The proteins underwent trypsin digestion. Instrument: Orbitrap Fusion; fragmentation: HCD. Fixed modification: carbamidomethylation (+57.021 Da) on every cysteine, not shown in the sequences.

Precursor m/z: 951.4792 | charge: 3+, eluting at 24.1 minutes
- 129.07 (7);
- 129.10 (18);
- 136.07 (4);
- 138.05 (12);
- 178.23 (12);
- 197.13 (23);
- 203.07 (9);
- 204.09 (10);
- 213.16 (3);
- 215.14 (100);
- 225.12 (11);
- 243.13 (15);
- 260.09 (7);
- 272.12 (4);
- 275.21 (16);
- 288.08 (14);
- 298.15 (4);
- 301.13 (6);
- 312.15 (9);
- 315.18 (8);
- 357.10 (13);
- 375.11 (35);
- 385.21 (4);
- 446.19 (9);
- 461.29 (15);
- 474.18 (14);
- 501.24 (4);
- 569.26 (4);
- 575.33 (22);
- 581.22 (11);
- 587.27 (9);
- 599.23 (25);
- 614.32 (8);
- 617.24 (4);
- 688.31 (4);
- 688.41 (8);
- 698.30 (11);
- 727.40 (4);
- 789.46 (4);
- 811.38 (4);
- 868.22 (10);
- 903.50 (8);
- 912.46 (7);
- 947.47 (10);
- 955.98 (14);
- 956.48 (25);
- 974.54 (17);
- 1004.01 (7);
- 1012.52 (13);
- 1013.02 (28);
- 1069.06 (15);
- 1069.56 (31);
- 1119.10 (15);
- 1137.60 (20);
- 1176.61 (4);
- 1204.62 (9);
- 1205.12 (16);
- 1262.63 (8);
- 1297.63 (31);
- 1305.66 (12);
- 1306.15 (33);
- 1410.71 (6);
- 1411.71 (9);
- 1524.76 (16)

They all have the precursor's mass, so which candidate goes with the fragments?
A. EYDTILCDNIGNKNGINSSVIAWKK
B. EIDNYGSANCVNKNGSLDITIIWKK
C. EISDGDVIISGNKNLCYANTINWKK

C, which is EISDGDVIISGNKNLCYANTINWKK. Matched b and y ion counts: 2 for A, 4 for B and 19 for C.

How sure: 99%
Explained peaks: y1-H2O 129.10 | Y immonium 136.07 | internal-SD 203.07 | internal-VI 213.16 | a2 215.14 | b2-H2O 225.12 | b2 243.13 | internal-SDG 260.09 | internal-GDV 272.12 | y2 275.21 | internal-DGD 288.08 | internal-NW 301.13 | b3-H2O 312.15 | internal-WK 315.18 | internal-SDGD 375.11 | internal-GDVI 385.21 | y3 461.29 | y4 575.33 | b6-H2O 599.23 | b6 617.24 | y5 688.41 | b7-H2O 698.30 | y6 789.46 | b8-H2O 811.38 | y7 903.50 | y15++ 912.46 | y16-NH3++ 947.47 | y16++ 955.98 | y16++ 13C 956.48 | y8 974.54 | y17-NH3++ 1004.01 | y17++ 1012.52 | y17++ 13C 1013.02 | y18++ 1069.06 | y18++ 13C 1069.56 | y9 1137.60 | y21++ 1204.62 | y21++ 13C 1205.12 | y10 1297.63 | y23++ 1305.66 | y23++ 13C 1306.15 | y11 1410.71 | y11 13C 1411.71 | y12 1524.76